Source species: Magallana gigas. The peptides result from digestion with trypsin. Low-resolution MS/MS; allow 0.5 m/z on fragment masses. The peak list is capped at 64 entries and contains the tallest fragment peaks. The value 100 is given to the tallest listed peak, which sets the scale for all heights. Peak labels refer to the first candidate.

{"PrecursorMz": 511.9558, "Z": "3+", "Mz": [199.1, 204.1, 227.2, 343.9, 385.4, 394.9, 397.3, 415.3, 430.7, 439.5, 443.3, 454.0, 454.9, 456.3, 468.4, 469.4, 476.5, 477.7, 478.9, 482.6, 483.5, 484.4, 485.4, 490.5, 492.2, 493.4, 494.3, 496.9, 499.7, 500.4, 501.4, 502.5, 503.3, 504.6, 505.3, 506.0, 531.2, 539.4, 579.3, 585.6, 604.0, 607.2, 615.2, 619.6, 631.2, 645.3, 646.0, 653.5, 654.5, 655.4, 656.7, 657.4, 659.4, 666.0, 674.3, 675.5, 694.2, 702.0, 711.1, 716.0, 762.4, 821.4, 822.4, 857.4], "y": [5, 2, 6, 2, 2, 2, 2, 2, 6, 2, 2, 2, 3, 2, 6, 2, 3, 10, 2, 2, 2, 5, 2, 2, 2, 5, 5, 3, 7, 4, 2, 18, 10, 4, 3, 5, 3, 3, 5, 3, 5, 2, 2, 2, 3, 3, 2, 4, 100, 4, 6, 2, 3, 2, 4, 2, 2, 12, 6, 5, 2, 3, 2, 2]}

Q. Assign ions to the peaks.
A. 531.2 (y5), 659.4 (y6 +K), 539.4 (y10(2+)), 604.0 (y11(2+) +E), 654.5 (y12(2+) +T), 227.2 (b2 +LL), 502.5 (b9(2+)), 702.0 (y13-18(2+))

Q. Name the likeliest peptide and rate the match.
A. LLTELAAYKPTEGK - 99%

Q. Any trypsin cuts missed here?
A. Missed sites: 0.

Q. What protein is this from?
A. Dynactin subunit 2 (A0A8W8MFQ6), residues 266 to 279; it is shared, with other genes numbering 2.

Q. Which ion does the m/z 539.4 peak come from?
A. m/z 539.4 is y10(2+): the last 10 residues (LAAYKPTEGK), charge 2+.

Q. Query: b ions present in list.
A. b2 and b9.